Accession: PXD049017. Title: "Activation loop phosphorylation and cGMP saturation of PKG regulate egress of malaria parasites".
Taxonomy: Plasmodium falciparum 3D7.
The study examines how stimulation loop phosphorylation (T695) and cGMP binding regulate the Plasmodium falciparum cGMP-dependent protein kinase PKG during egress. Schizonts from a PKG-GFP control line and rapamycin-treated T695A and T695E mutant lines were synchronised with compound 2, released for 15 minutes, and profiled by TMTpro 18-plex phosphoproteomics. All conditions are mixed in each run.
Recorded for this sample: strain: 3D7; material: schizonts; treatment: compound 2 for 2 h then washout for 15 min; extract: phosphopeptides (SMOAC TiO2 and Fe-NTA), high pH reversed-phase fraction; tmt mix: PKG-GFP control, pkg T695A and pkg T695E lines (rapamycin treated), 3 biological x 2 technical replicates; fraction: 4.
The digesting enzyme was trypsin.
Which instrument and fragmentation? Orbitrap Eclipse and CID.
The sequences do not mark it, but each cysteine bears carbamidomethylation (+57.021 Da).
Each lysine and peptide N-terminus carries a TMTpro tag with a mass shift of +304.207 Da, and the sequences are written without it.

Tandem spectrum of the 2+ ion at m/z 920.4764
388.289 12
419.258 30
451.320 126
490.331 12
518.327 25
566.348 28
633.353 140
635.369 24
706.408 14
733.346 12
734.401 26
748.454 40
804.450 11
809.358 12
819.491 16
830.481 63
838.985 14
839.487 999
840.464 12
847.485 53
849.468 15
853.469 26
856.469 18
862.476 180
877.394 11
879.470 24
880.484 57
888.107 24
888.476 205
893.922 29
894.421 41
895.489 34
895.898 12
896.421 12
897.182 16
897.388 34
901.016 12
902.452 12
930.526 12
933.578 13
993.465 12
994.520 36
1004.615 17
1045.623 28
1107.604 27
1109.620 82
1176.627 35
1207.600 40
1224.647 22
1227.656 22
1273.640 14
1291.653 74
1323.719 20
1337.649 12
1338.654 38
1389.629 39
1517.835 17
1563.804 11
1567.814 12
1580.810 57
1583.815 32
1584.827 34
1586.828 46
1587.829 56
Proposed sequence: NVDTLM(ox)LS(ph)DK (firm)
PTMs: oxidation on M6 and phosphorylation on S8 | Chemical formula: C63[13C]14H133N14[15N]4O28PS | Theoretical neutral mass: 1838.9346 Da | Precursor error: +2.0 ppm | Explained intensity: 37% | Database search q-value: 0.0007 | Precursor neutral mass: 1838.938 Da
Peak annotations:
b1	419.26
y1	451.32
a2	490.33
b2	518.33
y2	566.35
b3	633.35
y3-H3PO4	635.37
a4	706.41
y3	733.35
b4	734.40
y4-H3PO4	748.45
a5	819.49
b5	847.49
parent-CH4SO++	888.48
y5-H3PO4	895.49
b6-CH4SO	930.53
y5	993.47
b6	994.52
b7	1107.60
y7-H3PO4	1109.62
b8-H3PO4	1176.63
y7	1207.60
y8-H3PO4	1224.65
b9-H3PO4	1291.65
y9-H3PO4	1323.72
b9	1389.63